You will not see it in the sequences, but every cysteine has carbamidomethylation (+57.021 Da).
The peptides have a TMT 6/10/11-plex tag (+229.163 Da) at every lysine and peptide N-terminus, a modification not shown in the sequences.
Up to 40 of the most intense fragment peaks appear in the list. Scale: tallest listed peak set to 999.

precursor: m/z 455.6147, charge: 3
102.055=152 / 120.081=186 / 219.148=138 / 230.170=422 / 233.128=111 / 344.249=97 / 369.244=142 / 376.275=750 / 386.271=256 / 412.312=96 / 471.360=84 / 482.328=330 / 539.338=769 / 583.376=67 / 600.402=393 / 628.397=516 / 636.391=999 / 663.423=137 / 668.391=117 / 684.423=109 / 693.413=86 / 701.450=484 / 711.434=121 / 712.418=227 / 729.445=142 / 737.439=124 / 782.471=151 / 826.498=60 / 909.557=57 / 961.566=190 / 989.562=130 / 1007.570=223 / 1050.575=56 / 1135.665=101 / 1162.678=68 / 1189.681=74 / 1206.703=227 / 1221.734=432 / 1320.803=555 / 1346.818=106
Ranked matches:
* RIETPYK (99%)
Modified residues: only the fixed ones; Precursor mass error: -0.5 ppm; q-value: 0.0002; Order not fixed by the main ion series: I2-E3
Assigned peaks: 102.055: immonium E, 230.170: tag ion, 376.275: y(1), 386.271: b(1), 471.360: a(2), 482.328: b(2)-NH3, 539.338: y(2), 600.402: a(3), 628.397: b(3), 636.391: y(3), 701.450: a(4), 711.434: b(4)-H2O, 712.418: b(4)-NH3, 729.445: b(4), 737.439: y(4), 826.498: b(5), 961.566: a(6), 989.562: b(6)

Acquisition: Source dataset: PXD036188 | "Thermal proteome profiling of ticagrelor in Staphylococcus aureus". Sample source (organism): Staphylococcus aureus. Experimental condition: tmt mix: ticagrelor doses and temperatures (2D thermal proteome profiling). Peptides were produced with trypsin as the protease. Mass spectrometer used: Q Exactive.